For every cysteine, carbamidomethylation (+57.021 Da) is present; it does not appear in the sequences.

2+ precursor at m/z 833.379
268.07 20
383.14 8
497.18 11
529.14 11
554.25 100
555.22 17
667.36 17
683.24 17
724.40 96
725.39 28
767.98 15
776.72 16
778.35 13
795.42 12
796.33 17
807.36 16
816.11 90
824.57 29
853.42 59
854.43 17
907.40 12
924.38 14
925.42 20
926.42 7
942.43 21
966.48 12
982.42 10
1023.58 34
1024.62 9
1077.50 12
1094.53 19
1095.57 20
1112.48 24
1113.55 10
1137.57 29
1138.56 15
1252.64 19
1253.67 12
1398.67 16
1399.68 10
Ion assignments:
- y3 +DSR[Label:13C(6)], 383.14
- y4 +N, 497.18
- y5 +G, 554.25
- y6 +L, 667.36
- y7 +G, 724.40
- y8 +E, 853.42
- y9 +L, 966.48
- y10 +G, 1023.58
- y11 +N, 1137.57
- y12 +D, 1252.64
- b7, 529.14
- b11, 942.43
- b13 +GL, 1112.48
- b16 +GND, 1398.67
- b5-H2O, 268.07
- b9-NH3, 683.24
- b10-H2O, 795.42
- b10-NH3, 796.33
- b11-H2O, 924.38
- b11-NH3, 925.42
- b12-NH3, 982.42
- b13-H2O, 1094.53
- b13-NH3, 1095.57
- parent-H2O++, 824.57
- y5 13C, 555.22
- y7 13C, 725.39
- y8 13C, 854.43
- b11-NH3 13C, 926.42
- y10 13C, 1024.62
- b13 13C, 1113.55
- y11 13C, 1138.56
- y12 13C, 1253.67
- b16 13C, 1399.68
Shortlist: {"GGGGGQDNGLEGLGNDSR[Label:13C(6)]": 0.99}
Formula: C57[13C]6H102N24O29
Theoretical neutral mass: 1664.7446 Da
Explained intensity: 81%
Bond coverage: 11 of 17
Protein: U1 small nuclear ribonucleoprotein 70 kDa (SNRNP70, P08621)

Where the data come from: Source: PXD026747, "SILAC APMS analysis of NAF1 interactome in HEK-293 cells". Sample organism: Homo sapiens. The sample: strain: Flp-In T-REx 293; material: cells; time: 3 h induction. The digesting enzyme was trypsin. The instrument was LTQ Orbitrap Elite. Fragment m/z values are accurate only to about 0.5.